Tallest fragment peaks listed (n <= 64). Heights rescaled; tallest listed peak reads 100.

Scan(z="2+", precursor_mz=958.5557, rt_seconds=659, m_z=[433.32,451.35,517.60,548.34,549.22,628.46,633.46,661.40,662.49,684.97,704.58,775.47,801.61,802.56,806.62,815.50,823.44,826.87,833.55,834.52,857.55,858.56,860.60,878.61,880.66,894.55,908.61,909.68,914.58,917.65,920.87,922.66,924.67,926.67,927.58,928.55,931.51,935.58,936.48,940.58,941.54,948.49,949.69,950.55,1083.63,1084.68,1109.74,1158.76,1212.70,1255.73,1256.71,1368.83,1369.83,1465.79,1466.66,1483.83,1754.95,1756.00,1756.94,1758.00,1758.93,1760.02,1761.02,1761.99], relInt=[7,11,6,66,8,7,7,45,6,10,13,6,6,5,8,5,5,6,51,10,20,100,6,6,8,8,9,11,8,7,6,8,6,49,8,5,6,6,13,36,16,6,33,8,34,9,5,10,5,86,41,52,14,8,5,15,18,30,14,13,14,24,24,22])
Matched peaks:
1255.73: y8
548.34: b2
1368.83: y9
833.55: y4
661.40: b3
1256.71: y8 13C
940.58: a6
1083.63: b7
949.69: precursor-H2O²⁺
1483.83: y10
1369.83: y9 13C
704.58: y3
684.97: y9²⁺
834.52: y4 13C
1158.76: y7
1084.68: b7 13C
1465.79: y10-H2O
549.22: b2 13C
628.46: y8²⁺
633.46: a3
433.32: b1
948.49: y5
662.49: b3 13C
931.51: y5-NH3
1212.70: b8
815.50: y4-H2O
1466.66: y10-H2O 13C
Best match: [TMTpro]-QDLPPLDEK[TMTpro]PR [99%]
Mods: a TMTpro tag on the N-terminus and a TMTpro tag on K9 | Elemental formula: C73[13C]14H144N18[15N]4O25 | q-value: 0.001 | Source protein: Heat shock 70 kDa protein 4L (HSPA4L, O95757) | Protein's organism: Homo sapiens | Order taken from the database: P5-L6, K9-R11

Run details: Taxon: Homo sapiens. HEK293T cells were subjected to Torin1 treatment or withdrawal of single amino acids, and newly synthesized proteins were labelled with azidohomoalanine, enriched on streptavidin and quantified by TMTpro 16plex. Experimental condition: strain: HEK293T; material: cultured cells; extract: AHA-labelled newly synthesized proteins, streptavidin enrichment. The protein sample was treated with trypsin for digestion. MS2 spectra: CID, acquired on Orbitrap Fusion Lumos. Low-resolution MS/MS; allow 0.5 m/z on fragment masses.